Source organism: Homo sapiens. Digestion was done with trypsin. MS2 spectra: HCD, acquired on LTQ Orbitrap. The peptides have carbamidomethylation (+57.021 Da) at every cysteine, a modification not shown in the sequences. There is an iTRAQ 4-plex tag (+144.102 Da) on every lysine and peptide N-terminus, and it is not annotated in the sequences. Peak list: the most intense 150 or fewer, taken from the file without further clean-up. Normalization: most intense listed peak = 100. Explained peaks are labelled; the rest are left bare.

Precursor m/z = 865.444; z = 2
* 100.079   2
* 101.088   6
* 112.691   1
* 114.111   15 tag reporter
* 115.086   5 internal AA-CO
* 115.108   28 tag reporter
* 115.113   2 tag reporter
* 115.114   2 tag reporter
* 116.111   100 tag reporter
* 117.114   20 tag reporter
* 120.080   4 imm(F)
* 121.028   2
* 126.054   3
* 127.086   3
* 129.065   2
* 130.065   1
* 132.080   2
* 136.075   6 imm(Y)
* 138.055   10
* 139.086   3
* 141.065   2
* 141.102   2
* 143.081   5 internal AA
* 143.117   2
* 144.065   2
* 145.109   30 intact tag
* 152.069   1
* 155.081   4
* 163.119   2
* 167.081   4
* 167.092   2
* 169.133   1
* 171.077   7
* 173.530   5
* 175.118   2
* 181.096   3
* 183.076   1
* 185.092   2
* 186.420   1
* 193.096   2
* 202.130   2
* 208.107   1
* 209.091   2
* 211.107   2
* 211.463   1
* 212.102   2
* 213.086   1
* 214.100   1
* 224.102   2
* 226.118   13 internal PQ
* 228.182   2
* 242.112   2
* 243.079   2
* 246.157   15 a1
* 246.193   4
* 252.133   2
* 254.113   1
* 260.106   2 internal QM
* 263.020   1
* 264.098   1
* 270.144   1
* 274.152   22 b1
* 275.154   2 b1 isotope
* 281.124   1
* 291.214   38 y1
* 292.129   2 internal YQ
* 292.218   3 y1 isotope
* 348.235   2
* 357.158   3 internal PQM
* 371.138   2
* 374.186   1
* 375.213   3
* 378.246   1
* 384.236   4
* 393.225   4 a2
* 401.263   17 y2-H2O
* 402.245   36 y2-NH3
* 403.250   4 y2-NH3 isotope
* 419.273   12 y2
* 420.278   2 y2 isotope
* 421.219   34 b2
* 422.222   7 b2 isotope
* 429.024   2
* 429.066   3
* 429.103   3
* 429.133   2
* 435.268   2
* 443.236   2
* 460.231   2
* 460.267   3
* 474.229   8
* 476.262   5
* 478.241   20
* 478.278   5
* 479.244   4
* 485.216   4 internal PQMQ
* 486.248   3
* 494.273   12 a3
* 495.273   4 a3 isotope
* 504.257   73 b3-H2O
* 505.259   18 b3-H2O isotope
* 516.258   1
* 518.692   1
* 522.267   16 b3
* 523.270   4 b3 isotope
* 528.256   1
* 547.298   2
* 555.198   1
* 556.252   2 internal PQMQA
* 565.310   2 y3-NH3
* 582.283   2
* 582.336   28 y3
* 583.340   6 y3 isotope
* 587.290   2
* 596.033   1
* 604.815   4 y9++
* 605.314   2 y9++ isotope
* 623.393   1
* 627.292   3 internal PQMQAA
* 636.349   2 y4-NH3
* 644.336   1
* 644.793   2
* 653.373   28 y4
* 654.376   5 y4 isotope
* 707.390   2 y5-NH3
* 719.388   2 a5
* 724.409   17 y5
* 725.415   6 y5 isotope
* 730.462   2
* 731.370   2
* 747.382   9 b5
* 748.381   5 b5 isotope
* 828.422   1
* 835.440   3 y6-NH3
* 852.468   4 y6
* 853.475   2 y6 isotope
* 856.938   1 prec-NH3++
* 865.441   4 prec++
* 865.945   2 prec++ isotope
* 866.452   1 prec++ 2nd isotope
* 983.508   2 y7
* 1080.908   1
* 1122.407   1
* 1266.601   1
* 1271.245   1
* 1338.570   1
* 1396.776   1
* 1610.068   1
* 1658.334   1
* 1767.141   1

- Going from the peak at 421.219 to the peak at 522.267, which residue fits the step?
  Measured gap 101.048 versus residue mass 101.048: a match to threonine (T).

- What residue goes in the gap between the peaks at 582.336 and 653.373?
  The spacing comes out at 71.037. That corresponds to alanine (A), residue mass 71.037.

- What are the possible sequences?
  EFTPQMQAAYQK (very strong)

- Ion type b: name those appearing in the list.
  b1, b2, b3 and b5.

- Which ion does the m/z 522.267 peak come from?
  Peak at m/z 522.267, assigned b3: the first 3 residues (EFT), charge 1+.

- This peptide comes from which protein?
  Hemoglobin subunit delta (HBD, P02042), residues 122 to 133.

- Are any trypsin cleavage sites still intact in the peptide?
  No.